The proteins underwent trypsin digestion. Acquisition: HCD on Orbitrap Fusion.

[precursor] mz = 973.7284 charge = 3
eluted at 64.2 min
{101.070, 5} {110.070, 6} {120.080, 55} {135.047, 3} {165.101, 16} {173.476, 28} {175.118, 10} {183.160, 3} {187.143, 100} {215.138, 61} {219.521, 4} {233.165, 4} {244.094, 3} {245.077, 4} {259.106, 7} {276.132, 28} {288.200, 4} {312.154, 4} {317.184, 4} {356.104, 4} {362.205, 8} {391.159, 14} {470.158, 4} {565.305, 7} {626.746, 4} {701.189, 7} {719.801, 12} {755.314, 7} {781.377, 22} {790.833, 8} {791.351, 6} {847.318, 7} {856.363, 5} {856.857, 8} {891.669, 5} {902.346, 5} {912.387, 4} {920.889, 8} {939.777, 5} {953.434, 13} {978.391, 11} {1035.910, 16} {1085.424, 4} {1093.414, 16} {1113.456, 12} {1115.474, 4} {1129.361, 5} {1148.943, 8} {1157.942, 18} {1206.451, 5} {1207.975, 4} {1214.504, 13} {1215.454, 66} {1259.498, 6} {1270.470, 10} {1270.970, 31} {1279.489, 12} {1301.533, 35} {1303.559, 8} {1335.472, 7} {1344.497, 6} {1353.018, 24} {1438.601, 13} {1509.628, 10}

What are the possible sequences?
{"TLFQDEDDDEMAAHSTC[Carbamidomethyl]GDSEYNLR": 0.99}

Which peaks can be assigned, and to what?
187.143 a2, 1215.454 y21^2, 215.138 b2, 120.080 imm F, 1301.533 y11, 1270.970 y22-NH3^2, 276.132 int. FQ, 1353.018 y23^2, 781.377 y6, 1157.942 y20^2, 1093.414 y19^2, 1035.910 y18^2, 391.159 int. FQD, 1438.601 y12, 953.434 y8, 1214.504 y10, 1279.489 y22^2, 719.801 y12^2, 1113.456 y9, 978.391 y17^2, 1509.628 y13, 1270.470 y22-H2O^2, 175.118 y1, 1148.943 y20-H2O^2, 920.889 y16^2, 362.205 b3, 790.833 y14^2, 755.314 y13^2, 565.305 y4, 1344.497 y23-NH3^2, 110.070 imm H, 902.346 y23^3, 1206.451 y21-H2O^2, 856.363 y15^2, 101.070 imm Q, 288.200 y2, 245.077 int. DE